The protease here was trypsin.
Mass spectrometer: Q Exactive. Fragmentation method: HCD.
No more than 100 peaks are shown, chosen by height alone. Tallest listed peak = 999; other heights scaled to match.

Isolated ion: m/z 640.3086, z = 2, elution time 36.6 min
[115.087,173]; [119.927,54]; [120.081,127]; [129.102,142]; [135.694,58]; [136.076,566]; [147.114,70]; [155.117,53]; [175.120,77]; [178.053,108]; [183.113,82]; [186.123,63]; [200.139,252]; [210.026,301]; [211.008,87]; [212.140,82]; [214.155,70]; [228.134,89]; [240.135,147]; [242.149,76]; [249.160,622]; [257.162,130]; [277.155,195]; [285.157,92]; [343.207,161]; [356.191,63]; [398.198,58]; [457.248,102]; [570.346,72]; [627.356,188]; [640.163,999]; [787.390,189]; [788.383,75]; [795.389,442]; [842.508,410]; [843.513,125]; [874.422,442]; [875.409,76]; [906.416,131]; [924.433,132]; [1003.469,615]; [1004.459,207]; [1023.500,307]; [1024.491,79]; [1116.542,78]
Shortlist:
1. YLESC[Carbamidomethyl]GLNPAR | very strong, 99%
Mods: carbamidomethylation on C5
Theoretical neutral mass: 1278.6027 Da
Precursor error: -0.0 ppm
Cleavages seen: 9 of 10
Measured neutral mass: 1278.603 Da
Order not fixed by the main ion series: P9-A10
Peak identities:
a2 249.160
y9 1003.469
imm Y 136.076
y8 874.422
int LN-28 200.139
b2 277.155
y7 787.390
y6 627.356
y3 343.207
y4 457.248
int GLN 285.157
int LN 228.134
y10 1116.542
y1 175.120
y5 570.346